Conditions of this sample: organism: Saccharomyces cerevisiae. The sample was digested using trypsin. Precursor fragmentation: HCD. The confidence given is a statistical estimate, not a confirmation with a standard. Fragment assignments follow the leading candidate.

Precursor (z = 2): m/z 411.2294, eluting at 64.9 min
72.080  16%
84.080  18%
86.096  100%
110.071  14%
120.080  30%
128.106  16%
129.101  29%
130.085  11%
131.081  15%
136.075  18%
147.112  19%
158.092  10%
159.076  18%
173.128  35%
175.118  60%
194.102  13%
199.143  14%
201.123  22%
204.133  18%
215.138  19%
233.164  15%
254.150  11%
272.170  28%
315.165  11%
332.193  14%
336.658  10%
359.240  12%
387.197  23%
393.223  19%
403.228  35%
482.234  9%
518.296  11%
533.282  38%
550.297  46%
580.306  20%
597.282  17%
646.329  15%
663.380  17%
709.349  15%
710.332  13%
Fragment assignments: 147.112 y(1) | 204.133 y(2) | 332.193 y(3) | 403.228 y(4) | 550.297 y(5) | 663.380 y(6) | 159.076 b(2) | 129.101 y(1)-H2O | 130.085 y(1)-NH3 | 315.165 y(3)-NH3 | 254.150 b(3)-H2O | 131.081 a(2) | 173.128 int SL-CO | 201.123 int SL | 84.080 imm K-NH3 | 86.096 imm L/I | 120.080 imm F
Proposed sequence: ASLFAQGK (very strong, 99%)
Mods: none; Calculated monoisotopic mass: 820.4443 Da; Explained intensity: 51%; Bond coverage: 6 of 7; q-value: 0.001